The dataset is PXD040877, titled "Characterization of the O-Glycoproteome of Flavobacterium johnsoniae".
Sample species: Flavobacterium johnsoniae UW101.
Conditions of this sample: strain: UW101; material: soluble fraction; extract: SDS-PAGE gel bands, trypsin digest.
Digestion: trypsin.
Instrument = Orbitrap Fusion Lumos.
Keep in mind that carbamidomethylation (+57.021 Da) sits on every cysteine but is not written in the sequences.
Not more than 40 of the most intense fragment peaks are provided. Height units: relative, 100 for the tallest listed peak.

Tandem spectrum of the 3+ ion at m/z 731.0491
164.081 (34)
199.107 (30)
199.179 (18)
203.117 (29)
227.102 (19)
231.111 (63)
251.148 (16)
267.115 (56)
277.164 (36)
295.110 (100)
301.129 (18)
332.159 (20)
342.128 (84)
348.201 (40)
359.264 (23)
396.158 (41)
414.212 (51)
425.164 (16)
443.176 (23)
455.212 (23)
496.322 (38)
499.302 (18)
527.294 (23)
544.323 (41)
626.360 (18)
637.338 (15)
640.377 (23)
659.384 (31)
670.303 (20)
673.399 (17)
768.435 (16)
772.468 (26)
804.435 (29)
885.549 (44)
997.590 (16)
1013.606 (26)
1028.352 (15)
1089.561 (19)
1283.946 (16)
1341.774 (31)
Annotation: y3 +LVK 359.264, y4 +H 496.322, y5 +Y 659.384, y6 +I 772.468, y7 +L 885.549, y8 +Q 1013.606, y11 +TNL 1341.774, b2 +M[Oxidation]F 295.110, b3 +T 396.158, b2-CH4SO 231.111, b3-CH4SO 332.159, a2 267.115, internal PED 342.128, internal IYH 414.212, internal TPED 443.176, internal PEDI 455.212, internal LIYH 527.294, internal PEDITN 670.303
Leading candidate: M[Oxidation]FTPEDITNLQLIYHLVK
Posterior probability: 99%
Monoisotopic mass: 2190.1395 Da
Error: -6.4 ppm
Share of listed intensity explained: 59%
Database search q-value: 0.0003
Neutral mass: 2190.125 Da